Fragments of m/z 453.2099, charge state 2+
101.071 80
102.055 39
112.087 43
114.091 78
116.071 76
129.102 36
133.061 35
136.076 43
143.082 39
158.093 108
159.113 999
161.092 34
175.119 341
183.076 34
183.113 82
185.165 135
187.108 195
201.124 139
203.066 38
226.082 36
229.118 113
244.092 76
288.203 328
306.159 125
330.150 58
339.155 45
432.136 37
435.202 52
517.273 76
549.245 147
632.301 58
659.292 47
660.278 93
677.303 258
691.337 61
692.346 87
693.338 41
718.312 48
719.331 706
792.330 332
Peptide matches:
- LDQNEMR | 99%
Calculated mass: 904.4073 Da; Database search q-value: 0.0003; Residues the ladder does not order: none
Assignments:
imm(Q) 101.071
imm(E) 102.055
imm(R-NH3) 112.087
y1-NH3 158.093
y1 175.119
a2 201.124
b2 229.118
y2 306.159
y5-H2O 2+ 330.150
y5 2+ 339.155
y3 435.202
y4 549.245
y5-H2O 659.292
y5-NH3 660.278
y5 677.303
y6 792.330

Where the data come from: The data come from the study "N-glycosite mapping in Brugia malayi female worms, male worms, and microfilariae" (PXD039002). In terms of species, the sample is from Brugia malayi. The sample: material: whole worms; time: adult male; treatment: PNGase F deglycosylation in 18O water; extract: total tryptic peptides (no enrichment). Digestion was done with trypsin. The instrument in this experiment was Q Exactive.